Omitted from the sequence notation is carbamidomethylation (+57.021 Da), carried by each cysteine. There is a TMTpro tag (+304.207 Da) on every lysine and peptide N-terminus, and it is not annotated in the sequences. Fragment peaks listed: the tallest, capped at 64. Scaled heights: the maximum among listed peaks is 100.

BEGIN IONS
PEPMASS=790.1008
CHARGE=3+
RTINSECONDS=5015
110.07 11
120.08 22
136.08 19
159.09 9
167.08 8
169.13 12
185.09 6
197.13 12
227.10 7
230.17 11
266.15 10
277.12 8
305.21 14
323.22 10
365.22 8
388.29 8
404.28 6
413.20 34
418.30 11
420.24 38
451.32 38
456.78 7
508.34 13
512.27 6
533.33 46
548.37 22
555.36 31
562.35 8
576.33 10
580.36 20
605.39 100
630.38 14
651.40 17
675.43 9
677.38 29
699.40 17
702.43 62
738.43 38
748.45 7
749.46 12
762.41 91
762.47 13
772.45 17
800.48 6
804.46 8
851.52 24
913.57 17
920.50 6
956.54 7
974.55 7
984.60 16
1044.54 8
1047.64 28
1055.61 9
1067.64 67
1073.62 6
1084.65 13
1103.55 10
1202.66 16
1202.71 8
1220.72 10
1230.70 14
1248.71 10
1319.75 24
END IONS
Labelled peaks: 451.32 y1, 508.34 y2, 605.39 y3, 920.50 y6, 404.28 b1, 576.33 b3, 677.38 b4, 974.55 b7, 1073.62 b8, 1202.66 b9, 772.45 b5-H2O, 956.54 b7-H2O, 1055.61 b8-H2O, 413.20 internal PSVE, 512.27 internal PSVEV, 120.08 Imm-F, 305.21 tag ion
Peptide call: VGDTIPSVEVFEGEPGK
Certainty: near certain
Mods: only the fixed ones | Chemical formula: C94[13C]14H172N20[15N]4O34 | Share of listed intensity explained: 28% | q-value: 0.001 | Source protein: Peroxiredoxin-5, mitochondrial (Prdx5, Q9R063) | Protein's organism: Rattus norvegicus | Neutral mass: 2367.281 Da | Order not shown by the fragments: G2-D3, I5-S7, V10-F11, E12-E14
Probable co-eluting peptide: IHFPLATYAPVISAEK/3 at m/z 789.13, with 555.36 b2, 580.36 y2, 651.40 y3, 702.43 b3, 738.43 y4, 851.52 y5, 1047.64 y7, 1084.65 b7

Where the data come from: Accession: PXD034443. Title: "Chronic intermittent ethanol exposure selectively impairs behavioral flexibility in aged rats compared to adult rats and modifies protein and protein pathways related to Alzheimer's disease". The specimen is from Rattus norvegicus. The digestion used trypsin. For these measurements the instrument was Q Exactive HF.